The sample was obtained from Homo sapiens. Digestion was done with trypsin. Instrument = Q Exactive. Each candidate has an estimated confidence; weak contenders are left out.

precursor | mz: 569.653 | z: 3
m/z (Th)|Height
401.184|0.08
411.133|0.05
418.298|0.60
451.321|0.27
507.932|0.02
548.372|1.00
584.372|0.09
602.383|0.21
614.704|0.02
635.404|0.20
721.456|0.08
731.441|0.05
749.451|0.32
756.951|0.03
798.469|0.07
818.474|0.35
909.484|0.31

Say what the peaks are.
411.13: internal-C(+57.02)YS, 418.30: b1, 451.32: y1, 548.37: y2, 584.37: b3-H2O, 602.38: b3, 635.40: y3, 721.46: a4, 731.44: b4-H2O, 749.45: b4, 798.47: y4, 909.48: b5

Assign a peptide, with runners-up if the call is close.
(+304.21)-IPSFC(+57.02)YSPK(+304.21) 99%